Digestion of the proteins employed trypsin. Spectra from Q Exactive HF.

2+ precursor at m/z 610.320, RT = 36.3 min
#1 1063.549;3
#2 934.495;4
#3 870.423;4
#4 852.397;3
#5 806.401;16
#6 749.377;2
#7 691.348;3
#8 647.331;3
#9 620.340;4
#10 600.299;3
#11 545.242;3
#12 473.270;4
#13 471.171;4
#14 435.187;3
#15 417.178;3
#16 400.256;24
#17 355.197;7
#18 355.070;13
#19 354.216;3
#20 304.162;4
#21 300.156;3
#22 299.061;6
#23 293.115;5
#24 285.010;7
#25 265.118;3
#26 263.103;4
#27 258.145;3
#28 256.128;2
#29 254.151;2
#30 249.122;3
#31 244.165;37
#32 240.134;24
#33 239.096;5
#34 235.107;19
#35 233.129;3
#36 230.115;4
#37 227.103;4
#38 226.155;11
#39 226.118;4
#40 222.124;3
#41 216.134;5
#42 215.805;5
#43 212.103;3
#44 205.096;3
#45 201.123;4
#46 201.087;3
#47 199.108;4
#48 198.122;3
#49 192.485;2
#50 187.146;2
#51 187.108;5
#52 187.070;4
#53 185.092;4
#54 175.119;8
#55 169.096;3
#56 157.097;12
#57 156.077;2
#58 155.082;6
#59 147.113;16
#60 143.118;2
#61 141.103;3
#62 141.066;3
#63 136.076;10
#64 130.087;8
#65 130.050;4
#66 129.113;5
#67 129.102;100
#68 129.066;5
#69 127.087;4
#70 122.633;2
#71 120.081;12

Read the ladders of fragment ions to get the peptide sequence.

The precursor, m/z 610.320 with charge state 2+, has neutral mass 1218.625 Da.

y series, C-terminal residue first, counted from water plus a proton (19.018):
y1 147.113: +128.095 = K
y2 244.165: +97.052 = P
y4 473.270: +229.105 = a gap that fits Q + T (order open)
y5 620.340: +147.070 = F
y6 749.377: +129.037 = E
y7 806.401: +57.024 = G
y8 934.495: +128.094 = K
y9 1063.549: +129.054 = E
The last y ion falls 156.08 short of MH+, which corresponds to a gap that fits R, or G + V (order open)

Beginning at a proton (1.007), read the b ions from the N-terminus:
b ion 157.097: +156.090 = a gap that fits R, or G + V (order open)
b ion 600.299: +443.202 = an unresolved gap

These steps get as far as <gap 156.090>EKGEF<gap 229.105>PK, leaving the gaps open.

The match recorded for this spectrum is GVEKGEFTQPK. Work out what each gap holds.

156.090: GV, 156.090 by calculation
229.105: TQ, 229.106 by calculation
Its calculated mass is 1218.624 Da, and the precursor gives 1218.625.

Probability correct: 99%
Identified fragments:
  120.081 imm. F
  129.102 a2
  130.087 y1-17
  147.113 y1
  157.097 b2
  187.070 int GE
  198.122 int QP-28
  212.103 int TQ-18
  226.118 int QP
  226.155 y2-18
  230.115 int TQ
  244.165 y2
  249.122 int FT
  258.145 a3
  354.216 y3-18
  355.197 y3-17
  435.187 int GEFT
  473.270 y4
  600.299 b6
  620.340 y5
  749.377 y6
  806.401 y7
  934.495 y8
  1063.549 y9